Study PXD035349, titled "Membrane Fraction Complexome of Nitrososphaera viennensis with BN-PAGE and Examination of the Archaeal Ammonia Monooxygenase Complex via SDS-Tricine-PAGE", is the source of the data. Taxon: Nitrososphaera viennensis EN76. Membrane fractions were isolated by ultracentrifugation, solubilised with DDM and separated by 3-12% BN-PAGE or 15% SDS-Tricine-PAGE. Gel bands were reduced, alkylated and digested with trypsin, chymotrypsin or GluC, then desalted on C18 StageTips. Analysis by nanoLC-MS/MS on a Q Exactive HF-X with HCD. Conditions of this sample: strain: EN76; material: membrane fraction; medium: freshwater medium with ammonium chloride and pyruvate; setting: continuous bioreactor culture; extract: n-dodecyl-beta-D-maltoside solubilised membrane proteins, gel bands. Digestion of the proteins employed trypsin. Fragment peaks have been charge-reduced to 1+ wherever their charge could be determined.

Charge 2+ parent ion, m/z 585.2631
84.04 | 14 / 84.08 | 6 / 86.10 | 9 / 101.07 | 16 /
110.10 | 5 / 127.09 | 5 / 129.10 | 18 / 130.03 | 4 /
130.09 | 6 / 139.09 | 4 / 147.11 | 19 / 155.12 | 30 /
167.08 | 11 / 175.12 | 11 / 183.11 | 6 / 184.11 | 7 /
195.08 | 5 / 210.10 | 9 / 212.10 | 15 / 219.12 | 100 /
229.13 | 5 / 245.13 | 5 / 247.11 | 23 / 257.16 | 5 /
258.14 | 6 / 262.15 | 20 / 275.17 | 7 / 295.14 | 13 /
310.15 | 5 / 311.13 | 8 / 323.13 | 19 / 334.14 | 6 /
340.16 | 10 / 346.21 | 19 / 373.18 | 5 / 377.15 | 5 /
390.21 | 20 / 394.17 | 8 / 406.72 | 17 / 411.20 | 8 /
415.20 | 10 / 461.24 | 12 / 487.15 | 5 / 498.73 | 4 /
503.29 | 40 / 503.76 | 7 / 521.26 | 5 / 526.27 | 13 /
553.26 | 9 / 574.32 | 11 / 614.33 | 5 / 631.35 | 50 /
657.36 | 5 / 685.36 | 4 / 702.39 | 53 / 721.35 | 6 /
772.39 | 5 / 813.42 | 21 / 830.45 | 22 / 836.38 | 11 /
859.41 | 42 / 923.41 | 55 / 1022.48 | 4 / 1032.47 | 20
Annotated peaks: {"147.11": "y1", "275.17": "y2", "346.21": "y3", "461.24": "y4", "574.32": "y5", "721.35": "y6", "836.38": "y7", "923.41": "y8", "1022.48": "y9", "247.11": "b2", "334.14": "b3", "129.10": "y1-H2O", "130.09": "y1-NH3", "257.16": "y2-H2O", "258.14": "y2-NH3", "657.36": "y6-CH4SO", "772.39": "y7-CH4SO", "859.41": "y8-CH4SO", "183.11": "b2-CH4SO", "219.12": "a2", "553.26": "precursor-CH4SO^2", "84.04": "immonium Q-NH3", "84.08": "immonium K-NH3", "86.10": "immonium L/I", "101.07": "immonium Q"}
Peptide call: M[Oxidation]VSDM[Oxidation]LDAQK - 0.99
Chemical formula: C46H80N12O19S2
Monoisotopic mass: 1168.5104 Da
Precursor mass error: +1.1 ppm
Share of listed intensity explained: 45%
Cleavages seen: 9 of 9
From protein: histidine kinase (NVIE_026350, A0A060HK76)
Position in protein: 601-610
Taxon: Nitrososphaera viennensis
Precursor neutral mass: 1168.512 Da
Order taken from the database: none